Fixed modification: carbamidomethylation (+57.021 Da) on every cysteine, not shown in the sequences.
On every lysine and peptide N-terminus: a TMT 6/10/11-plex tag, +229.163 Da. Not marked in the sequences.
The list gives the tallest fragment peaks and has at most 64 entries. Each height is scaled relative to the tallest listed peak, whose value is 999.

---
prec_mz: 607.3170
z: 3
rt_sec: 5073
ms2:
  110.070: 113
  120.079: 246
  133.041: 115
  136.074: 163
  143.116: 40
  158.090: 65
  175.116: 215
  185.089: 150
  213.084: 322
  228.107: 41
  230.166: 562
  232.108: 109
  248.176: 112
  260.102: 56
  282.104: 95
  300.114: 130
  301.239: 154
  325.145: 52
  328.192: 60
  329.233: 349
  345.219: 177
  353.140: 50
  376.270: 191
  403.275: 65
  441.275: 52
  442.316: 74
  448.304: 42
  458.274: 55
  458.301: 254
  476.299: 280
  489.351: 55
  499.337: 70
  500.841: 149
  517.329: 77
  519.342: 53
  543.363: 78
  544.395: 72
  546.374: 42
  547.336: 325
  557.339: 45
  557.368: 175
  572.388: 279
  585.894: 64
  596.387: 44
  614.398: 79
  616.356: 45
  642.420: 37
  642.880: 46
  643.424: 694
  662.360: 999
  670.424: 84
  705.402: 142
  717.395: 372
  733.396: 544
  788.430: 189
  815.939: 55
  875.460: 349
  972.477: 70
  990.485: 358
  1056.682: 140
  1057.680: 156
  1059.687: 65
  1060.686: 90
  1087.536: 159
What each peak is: 175.116 (y1), 345.219 (y3), 458.301 (y4), 557.368 (y5), 717.395 (y6), 788.430 (y7), 875.460 (y8), 990.485 (y9), 1087.536 (y10), 329.233 (b1), 476.299 (b2), 547.336 (b3), 662.360 (b4), 733.396 (b5), 158.090 (y1-NH3), 328.192 (y3-NH3), 441.275 (y4-NH3), 972.477 (y9-H2O), 301.239 (a1), 448.304 (a2), 519.342 (a3), 705.402 (a5), 185.089 (internal-PD-CO), 213.084 (internal-PD), 232.108 (internal-CV-CO), 260.102 (internal-CV), 282.104 (internal-PDS-H2O), 300.114 (internal-PDS), 120.079 (Imm-F), 133.041 (Imm-C(cam)), 230.166 (intact tag)
Peptide candidates:
* VFAN(deam)APDSACVIGLR: 99%
Modified residues: deamidation on N4; Precursor mass error: -11.5 ppm; Explained intensity: 68%; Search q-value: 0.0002; Protein's organism: Mus musculus; Measured neutral mass: 1818.929 Da

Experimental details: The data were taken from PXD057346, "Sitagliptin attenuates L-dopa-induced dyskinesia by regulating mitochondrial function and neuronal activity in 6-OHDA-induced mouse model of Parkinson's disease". The sample comes from Mus musculus. Conditions of this sample: run type: fraction series; material: striatum; mixed conditions: vehicle + L-dopa and sitagliptin + L-dopa; fraction: fraction 01. The digest was prepared with trypsin. Setup: Orbitrap Exploris 240, HCD.